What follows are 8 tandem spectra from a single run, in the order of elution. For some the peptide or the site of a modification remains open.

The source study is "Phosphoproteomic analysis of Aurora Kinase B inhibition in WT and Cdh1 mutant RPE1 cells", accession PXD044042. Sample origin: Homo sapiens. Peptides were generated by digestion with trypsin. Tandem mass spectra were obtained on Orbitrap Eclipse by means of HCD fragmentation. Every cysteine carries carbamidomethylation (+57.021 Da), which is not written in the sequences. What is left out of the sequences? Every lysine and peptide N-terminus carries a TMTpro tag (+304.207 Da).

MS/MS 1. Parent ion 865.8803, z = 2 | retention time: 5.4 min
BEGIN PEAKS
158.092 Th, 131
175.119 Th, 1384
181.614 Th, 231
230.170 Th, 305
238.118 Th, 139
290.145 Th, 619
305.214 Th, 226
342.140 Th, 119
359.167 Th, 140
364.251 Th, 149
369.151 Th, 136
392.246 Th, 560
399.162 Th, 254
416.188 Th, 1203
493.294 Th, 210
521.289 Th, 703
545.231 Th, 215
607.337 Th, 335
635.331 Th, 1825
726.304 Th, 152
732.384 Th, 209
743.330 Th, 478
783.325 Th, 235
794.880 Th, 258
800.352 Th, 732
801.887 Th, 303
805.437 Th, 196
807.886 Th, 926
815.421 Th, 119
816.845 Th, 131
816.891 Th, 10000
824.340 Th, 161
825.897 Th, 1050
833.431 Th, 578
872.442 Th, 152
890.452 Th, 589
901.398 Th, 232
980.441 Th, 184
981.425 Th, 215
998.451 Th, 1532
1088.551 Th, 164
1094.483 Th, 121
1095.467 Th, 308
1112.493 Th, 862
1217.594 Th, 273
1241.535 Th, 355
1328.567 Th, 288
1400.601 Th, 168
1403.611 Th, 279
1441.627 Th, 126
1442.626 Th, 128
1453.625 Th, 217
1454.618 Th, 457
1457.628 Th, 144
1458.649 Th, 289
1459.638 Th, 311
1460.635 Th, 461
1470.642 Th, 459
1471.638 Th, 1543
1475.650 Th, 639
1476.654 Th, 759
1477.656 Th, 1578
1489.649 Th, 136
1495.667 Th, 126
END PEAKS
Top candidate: SENPTGPTEGS[Phospho]DR
Probability correct: 0.99
Interpreted peaks: 816.89 [prec-H3PO4²⁺], 635.33 [b3], 998.45 [y10-H3PO4], 175.12 [y1], 416.19 [y4-H3PO4], 1112.49 [y11-H3PO4], 800.35 [y8-H3PO4], 521.29 [b2], 290.15 [y2], 890.45 [b6], 833.43 [b5], 392.25 [b1], 743.33 [y7-H3PO4], 1241.54 [y12-H3PO4], 607.34 [a3], 1217.59 [b9], 901.40 [y9-H3PO4], 305.21 [tag ion], 545.23 [y5-H3PO4], 493.29 [a2], 732.38 [b4], 805.44 [a5], 1088.55 [b8], 872.44 [b6-H2O], 364.25 [a1], 359.17 [y3-H3PO4], 158.09 [y1-NH3], 1442.63 [b11 isotope], 1441.63 [b11], 815.42 [b5-H2O]

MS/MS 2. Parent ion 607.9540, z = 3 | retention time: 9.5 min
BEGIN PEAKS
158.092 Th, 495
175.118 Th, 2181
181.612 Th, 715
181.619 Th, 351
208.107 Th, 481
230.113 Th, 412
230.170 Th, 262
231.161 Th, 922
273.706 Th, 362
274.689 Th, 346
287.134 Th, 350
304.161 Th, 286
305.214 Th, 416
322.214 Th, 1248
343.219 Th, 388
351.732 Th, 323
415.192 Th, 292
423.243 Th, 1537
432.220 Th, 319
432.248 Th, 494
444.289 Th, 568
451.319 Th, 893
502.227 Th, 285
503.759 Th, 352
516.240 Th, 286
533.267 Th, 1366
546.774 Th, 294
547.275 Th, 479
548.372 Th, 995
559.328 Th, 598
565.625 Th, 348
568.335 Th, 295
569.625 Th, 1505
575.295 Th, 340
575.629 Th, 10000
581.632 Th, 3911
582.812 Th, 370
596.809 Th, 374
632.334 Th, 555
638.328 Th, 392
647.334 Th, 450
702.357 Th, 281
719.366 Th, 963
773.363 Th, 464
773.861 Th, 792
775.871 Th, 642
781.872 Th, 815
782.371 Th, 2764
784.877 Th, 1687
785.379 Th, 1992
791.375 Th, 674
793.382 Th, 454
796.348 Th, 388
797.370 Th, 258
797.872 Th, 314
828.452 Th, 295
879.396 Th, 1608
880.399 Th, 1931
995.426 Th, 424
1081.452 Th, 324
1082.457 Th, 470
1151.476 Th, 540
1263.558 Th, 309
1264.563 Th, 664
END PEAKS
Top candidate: RLS[Phospho]SDCSVTQER
Probability correct: 0.98
Interpreted peaks: 175.12 [y1], 879.40 [y7], 423.24 [b5-H3PO4²⁺], 533.27 [y4], 322.21 [b3-H3PO4²⁺], 719.37 [y6], 231.16 [b1²⁺], 632.33 [y5], 158.09 [y1-NH3], 305.21 [tag ion], 287.13 [y2-NH3], 575.30 [prec-H3PO4³⁺], 1081.45 [y9], 432.22 [y3], 1263.56 [y11-H3PO4], 546.77 [b7-H3PO4²⁺], 415.19 [y3-NH3], 304.16 [y2], 516.24 [y4-NH3]

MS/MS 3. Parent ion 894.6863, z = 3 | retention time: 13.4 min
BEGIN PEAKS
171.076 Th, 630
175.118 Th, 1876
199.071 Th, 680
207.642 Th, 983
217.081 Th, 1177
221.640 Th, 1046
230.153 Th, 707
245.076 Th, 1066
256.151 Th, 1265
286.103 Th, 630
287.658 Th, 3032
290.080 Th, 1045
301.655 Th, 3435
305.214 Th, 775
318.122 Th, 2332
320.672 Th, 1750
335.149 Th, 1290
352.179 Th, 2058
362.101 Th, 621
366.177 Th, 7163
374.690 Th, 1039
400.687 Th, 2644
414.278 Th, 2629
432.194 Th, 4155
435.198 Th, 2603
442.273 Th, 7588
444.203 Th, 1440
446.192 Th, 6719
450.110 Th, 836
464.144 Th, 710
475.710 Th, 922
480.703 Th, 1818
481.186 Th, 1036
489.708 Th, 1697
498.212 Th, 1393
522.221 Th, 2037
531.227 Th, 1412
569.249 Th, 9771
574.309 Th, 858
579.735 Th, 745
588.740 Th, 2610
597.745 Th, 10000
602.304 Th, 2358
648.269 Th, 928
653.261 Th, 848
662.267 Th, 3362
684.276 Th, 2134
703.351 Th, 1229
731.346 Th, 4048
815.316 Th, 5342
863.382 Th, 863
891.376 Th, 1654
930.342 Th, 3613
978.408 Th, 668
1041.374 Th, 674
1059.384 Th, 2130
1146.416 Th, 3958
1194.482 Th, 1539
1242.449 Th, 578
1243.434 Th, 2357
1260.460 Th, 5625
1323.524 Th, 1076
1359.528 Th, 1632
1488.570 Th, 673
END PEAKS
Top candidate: HCECSTDEVNSEDMDAYCR
Probability correct: 0.99
Interpreted peaks: 597.75 [b7²⁺], 569.25 [y4], 442.27 [b1], 366.18 [b3²⁺], 446.19 [b4²⁺], 1260.46 [y10], 815.32 [y6], 731.35 [b3], 1146.42 [y9], 930.34 [y7], 301.66 [b2²⁺], 662.27 [b8²⁺], 414.28 [a1], 588.74 [b7-H2O²⁺], 602.30 [b2], 1243.43 [y10-NH3], 318.12 [y2-NH3], 684.28 [y5], 1059.38 [y8], 175.12 [y1], 480.70 [b5-H2O²⁺], 489.71 [b5²⁺], 891.38 [b4], 1359.53 [y11], 1194.48 [b7], 531.23 [b6-H2O²⁺], 498.21 [y3], 335.15 [y2], 703.35 [a3], 217.08 [internal TD], 1323.52 [b8], 245.08 [internal DE], 221.64 [b1²⁺], 290.08 [internal CE], 481.19 [y3-NH3], 863.38 [a4], 574.31 [a2], 653.26 [b8-H2O²⁺], 450.11 [internal CEC], 305.21 [tag ion], 464.14 [internal CSTD], 199.07 [internal TD-H2O], 1041.37 [y8-H2O], 1488.57 [y12], 978.41 [b5], 362.10 [internal DMD], 1242.45 [y10-H2O]

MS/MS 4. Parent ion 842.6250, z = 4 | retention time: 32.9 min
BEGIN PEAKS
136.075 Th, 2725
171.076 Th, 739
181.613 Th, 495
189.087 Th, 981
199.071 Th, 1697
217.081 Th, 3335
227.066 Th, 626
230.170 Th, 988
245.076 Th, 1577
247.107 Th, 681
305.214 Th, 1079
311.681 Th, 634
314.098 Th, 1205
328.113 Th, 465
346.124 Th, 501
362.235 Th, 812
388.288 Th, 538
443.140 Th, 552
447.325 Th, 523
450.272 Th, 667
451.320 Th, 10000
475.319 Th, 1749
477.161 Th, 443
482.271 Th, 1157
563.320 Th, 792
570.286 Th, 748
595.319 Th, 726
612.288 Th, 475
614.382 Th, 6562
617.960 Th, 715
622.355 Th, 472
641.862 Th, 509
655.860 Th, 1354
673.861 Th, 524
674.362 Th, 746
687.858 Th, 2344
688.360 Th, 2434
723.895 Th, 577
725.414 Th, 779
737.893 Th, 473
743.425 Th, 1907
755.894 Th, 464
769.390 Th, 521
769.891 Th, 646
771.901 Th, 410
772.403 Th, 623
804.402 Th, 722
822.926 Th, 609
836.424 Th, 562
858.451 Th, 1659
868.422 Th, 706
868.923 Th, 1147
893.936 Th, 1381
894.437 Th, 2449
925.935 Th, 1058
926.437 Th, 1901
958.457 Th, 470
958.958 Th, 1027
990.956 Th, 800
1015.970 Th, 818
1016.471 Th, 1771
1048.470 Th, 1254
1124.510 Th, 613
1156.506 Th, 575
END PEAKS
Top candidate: GLM[Oxidation]AGGRPEGQYS[Phospho]EDEDTDTDEYK
Probability correct: 0.95
Interpreted peaks: 451.32 [y1], 614.38 [y2], 217.08 [internal DT], 136.08 [Imm-Y], 688.36 [b11²⁺ isotope], 687.86 [b11²⁺], 743.43 [y3], 926.44 [b15-H3PO4²⁺ isotope], 475.32 [b2], 199.07 [internal DT-H2O], 858.45 [y4], 245.08 [internal ED], 482.27 [b7²⁺], 868.92 [b14-H3PO4²⁺ isotope], 305.21 [tag ion], 925.94 [b15-H3PO4²⁺], 189.09 [internal DT-CO], 362.24 [b1], 725.41 [y3-H2O], 595.32 [b9²⁺], 868.42 [b14-H3PO4²⁺], 769.89 [b12²⁺ isotope], 227.07 [internal ED-H2O], 447.33 [a2], 769.39 [b12²⁺], 346.12 [internal EDT], 622.36 [b3], 328.11 [internal EDT-H2O]

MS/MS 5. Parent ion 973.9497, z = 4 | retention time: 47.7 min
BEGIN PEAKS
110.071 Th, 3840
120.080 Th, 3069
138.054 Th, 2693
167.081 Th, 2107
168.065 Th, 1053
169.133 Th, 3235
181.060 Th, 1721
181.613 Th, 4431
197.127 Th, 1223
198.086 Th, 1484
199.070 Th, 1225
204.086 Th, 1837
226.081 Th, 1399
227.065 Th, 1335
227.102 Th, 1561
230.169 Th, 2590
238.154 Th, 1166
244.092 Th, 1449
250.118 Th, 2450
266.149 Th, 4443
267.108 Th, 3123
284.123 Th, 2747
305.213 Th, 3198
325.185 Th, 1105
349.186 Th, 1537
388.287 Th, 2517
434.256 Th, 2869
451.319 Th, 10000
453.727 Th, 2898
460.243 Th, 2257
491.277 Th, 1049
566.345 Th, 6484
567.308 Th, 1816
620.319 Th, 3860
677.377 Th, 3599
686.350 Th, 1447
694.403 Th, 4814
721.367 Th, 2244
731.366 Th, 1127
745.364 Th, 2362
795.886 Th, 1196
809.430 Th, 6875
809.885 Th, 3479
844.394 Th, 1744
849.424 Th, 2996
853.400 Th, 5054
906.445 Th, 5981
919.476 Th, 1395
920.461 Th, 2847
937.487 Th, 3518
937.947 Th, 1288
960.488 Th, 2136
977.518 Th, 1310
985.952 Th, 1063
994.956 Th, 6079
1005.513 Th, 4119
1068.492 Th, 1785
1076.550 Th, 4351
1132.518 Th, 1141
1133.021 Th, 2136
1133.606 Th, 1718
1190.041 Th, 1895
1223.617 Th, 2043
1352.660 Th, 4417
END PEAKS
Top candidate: EGETQGVAFEHESPADFQNSQS[Phospho]PVQDQDK
Probability correct: 0.75
Other contenders: EGETQGVAFEHESPADFQNS[Phospho]QSPVQDQDK [0.25]
Localization is not certain.
Interpreted peaks (first sequence): 451.32 [y1], 809.43 [y4], 566.35 [y2], 994.96 [b16²⁺], 906.45 [b6], 853.40 [b13²⁺], 694.40 [y3], 1352.66 [b10], 1076.55 [b8], 1005.51 [b7], 620.32 [b3], 110.07 [Imm-H], 677.38 [y3-NH3], 937.49 [y5], 809.89 [b12²⁺], 169.13 [internal PV-CO], 305.21 [tag ion], 267.11 [internal EH], 120.08 [Imm-F], 849.42 [b5], 434.26 [b1], 920.46 [y5-NH3], 284.12 [internal PAD], 745.36 [b11²⁺], 460.24 [y5-H2O²⁺], 721.37 [b4], 1133.02 [b18²⁺ isotope], 1223.62 [b9], 567.31 [y7²⁺], 1068.49 [b17²⁺], 844.39 [b13-H2O²⁺], 1133.61 [y7], 244.09 [internal QD], 919.48 [y5-H2O], 977.52 [a7], 197.13 [internal PV], 1132.52 [b18²⁺], 325.19 [internal PVQ], 985.95 [b16-H2O²⁺], 491.28 [b2]

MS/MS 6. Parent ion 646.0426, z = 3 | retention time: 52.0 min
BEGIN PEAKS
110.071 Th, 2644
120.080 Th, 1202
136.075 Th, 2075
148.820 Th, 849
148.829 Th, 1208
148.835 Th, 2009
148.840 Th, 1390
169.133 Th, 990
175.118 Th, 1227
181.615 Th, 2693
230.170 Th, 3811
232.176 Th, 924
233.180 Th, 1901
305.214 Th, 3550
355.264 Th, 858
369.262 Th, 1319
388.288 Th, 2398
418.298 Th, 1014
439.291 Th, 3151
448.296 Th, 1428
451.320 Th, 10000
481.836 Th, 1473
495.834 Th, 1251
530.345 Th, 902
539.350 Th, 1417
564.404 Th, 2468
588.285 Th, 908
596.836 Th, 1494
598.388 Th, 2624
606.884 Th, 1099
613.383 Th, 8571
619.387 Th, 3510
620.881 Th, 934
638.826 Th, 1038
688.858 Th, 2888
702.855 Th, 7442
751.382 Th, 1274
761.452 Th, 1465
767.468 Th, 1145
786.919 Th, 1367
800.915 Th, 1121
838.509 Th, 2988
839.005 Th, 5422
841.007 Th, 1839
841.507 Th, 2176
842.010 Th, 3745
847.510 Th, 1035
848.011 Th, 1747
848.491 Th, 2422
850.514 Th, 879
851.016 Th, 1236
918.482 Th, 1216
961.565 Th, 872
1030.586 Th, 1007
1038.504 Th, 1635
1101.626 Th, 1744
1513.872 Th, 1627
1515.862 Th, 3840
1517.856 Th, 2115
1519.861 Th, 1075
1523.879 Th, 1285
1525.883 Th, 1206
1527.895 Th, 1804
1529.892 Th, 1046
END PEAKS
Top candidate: KAS[Phospho]ISYFK
Probability correct: 0.99
Interpreted peaks: 451.32 [y1], 613.38 [prec-H3PO4³⁺], 305.21 [tag ion], 439.29 [b3-H3PO4²⁺], 598.39 [y2], 848.49 [y4], 136.08 [Imm-Y], 1101.63 [y7-H3PO4], 761.45 [y3], 539.35 [b5-H3PO4²⁺], 369.26 [b1²⁺], 495.83 [b4-H3PO4²⁺], 120.08 [Imm-F], 1030.59 [y6-H3PO4], 620.88 [b6-H3PO4²⁺], 961.57 [y5]

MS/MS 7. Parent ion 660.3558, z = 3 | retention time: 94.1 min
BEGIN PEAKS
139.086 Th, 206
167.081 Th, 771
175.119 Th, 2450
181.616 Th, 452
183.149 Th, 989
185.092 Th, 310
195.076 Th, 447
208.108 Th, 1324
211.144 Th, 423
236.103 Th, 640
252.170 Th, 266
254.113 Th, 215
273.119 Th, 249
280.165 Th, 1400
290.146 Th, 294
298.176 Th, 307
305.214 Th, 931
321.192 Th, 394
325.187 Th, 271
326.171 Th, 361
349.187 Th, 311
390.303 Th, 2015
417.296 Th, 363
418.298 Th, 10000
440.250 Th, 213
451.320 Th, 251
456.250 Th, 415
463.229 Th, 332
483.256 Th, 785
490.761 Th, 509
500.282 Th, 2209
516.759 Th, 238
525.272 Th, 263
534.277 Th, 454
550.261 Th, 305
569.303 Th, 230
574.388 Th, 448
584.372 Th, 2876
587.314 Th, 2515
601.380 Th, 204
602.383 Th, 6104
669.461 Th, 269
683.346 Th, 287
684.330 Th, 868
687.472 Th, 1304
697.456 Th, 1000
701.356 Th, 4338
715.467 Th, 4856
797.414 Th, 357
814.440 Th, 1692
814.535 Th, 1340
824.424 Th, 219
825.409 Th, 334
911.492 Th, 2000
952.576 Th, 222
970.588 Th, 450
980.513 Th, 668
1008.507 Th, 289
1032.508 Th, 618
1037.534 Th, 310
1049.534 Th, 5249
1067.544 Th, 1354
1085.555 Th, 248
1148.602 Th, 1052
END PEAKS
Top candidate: IPSIVSS[Phospho]PLNSPLDR
Probability correct: 0.98
Interpreted peaks: 418.30 [b1], 602.38 [b3], 715.47 [b4], 701.36 [y6], 584.37 [b3-H2O], 587.31 [y5], 175.12 [y1], 500.28 [y4], 390.30 [a1], 911.49 [y8], 814.44 [y7], 280.17 [internal PSI-H2O], 1067.54 [y10-H3PO4], 814.54 [b5], 687.47 [a4], 697.46 [b4-H2O], 183.15 [internal PL-CO], 305.21 [tag ion], 684.33 [y6-NH3], 483.26 [y4-NH3], 167.08 [internal PS-H2O], 980.51 [y9-H3PO4], 490.76 [y9-H3PO4²⁺], 534.28 [y10-H3PO4²⁺], 970.59 [b7-H3PO4], 574.39 [a3], 211.14 [internal PL], 456.25 [y8²⁺], 326.17 [internal PLD], 797.41 [y7-NH3], 185.09 [internal PS], 298.18 [internal PSI], 290.15 [y2], 683.35 [y6-H2O], 325.19 [internal PLN], 273.12 [y2-NH3], 569.30 [y5-H2O]

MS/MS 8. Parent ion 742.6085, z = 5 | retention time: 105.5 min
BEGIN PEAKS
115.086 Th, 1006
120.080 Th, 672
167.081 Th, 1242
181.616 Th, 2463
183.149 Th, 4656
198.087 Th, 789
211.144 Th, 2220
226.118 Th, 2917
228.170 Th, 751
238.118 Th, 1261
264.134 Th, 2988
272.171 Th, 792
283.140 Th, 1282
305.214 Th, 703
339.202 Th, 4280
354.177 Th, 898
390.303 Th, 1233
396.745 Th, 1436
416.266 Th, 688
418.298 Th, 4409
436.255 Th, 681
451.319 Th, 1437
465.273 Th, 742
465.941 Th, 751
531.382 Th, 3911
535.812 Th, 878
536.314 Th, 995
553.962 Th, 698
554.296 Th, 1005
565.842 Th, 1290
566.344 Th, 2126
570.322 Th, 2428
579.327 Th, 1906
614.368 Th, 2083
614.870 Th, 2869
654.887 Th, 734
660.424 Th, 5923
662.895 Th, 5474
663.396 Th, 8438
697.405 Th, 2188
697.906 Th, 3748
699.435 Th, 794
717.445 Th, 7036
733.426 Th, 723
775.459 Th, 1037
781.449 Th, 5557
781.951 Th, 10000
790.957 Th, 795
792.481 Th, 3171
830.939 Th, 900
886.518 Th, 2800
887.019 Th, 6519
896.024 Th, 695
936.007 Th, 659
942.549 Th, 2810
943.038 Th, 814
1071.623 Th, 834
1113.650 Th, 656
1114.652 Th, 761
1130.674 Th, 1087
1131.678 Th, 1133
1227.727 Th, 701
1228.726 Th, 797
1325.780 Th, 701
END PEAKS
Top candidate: ILEGPQQSLSGSPLQPIPAS[Phospho]PPPQIPPGLRPR
Probability correct: 0.90
Interpreted peaks: 781.95 [y15-H3PO4²⁺ isotope], 663.40 [y12²⁺ isotope], 717.45 [b4], 660.42 [b3], 781.45 [y15-H3PO4²⁺], 662.90 [y12²⁺], 418.30 [b1], 339.20 [internal PLQ], 531.38 [b2], 792.48 [y7], 614.87 [y11²⁺ isotope], 942.55 [b6], 886.52 [y17-H3PO4²⁺], 697.41 [y13-H3PO4²⁺], 614.37 [y11²⁺], 396.75 [y7²⁺], 565.84 [y10²⁺], 283.14 [internal GPQ], 390.30 [a1], 1131.68 [y10 isotope], 1130.67 [y10], 775.46 [y7-NH3], 554.30 [internal PQQSL], 354.18 [internal PQQ], 1228.73 [y11 isotope], 699.44 [b4-H2O], 272.17 [y2], 1114.65 [y10-NH3 isotope], 305.21 [tag ion], 1227.73 [y11], 553.96 [y15³⁺], 436.26 [internal PLQP], 1113.65 [y10-NH3]